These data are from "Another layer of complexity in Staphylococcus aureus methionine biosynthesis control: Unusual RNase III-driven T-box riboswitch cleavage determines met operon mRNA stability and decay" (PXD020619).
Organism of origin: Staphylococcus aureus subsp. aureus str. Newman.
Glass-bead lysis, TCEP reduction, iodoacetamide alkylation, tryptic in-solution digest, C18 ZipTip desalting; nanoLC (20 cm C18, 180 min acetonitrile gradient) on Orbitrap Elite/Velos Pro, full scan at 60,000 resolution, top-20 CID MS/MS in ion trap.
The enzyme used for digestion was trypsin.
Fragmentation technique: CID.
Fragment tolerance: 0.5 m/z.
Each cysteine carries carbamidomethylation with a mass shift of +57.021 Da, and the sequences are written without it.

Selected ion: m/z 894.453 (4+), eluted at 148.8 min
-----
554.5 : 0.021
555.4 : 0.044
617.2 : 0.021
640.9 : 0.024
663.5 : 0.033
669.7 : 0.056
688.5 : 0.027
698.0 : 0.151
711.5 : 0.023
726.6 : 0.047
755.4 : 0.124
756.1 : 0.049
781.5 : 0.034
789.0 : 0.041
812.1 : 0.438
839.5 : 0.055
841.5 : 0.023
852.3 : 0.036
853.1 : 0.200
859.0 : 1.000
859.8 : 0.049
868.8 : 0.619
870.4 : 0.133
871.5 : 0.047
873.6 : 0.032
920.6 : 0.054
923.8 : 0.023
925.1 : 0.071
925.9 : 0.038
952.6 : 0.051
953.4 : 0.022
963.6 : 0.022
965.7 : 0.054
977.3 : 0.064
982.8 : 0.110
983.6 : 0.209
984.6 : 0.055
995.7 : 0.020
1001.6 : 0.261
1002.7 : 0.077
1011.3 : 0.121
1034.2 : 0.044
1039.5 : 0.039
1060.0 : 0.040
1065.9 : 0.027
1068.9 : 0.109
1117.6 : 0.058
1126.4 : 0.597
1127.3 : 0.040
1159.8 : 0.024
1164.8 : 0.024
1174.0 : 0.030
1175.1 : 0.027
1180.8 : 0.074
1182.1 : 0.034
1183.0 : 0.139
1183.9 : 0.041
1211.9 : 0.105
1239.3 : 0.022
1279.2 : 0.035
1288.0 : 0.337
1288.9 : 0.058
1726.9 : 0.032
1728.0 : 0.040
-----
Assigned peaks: 640.9: y10^2+; 698.0: y12^2+ +GG; 755.4: y13^2+ +D; 812.1: y14^2+ +I; 868.8: y15^2+ +L; 925.1: y16^2+ +I; 982.8: y17^2+ +D; 1011.3: y18^2+ +G; 1068.9: y19^2+ +D; 1126.4: y20^2+ +D; 1183.0: y21^2+ +L; 1239.3: y22^2+ +L; 1288.0: y23^2+ +P; 859.0: y23^3+; 688.5: b7; 1211.9: b12; 1726.9: b17; 920.6: b18^2+ +I; 870.4: b9-18; 983.6: b10-18; 853.1: y23-18^3+ or y23-17^3+; 1001.6: b10 or y27^3+; 871.5: b9-18 isotope; 984.6: b10-18 isotope; 1728.0: b17 isotope
Sequence: ATDATIDSLLPLLDDGDILIDGGNTNYQDTIRR
Est. probability: 99%
Mods: none
Chemical formula: C152H248N42O57
Theoretical neutral mass: 3573.7798 Da
Intensity explained: 77%
Protein match: 6-phosphogluconate dehydrogenase, decarboxylating (gnd, Q931R3)
Protein's organism: Staphylococcus aureus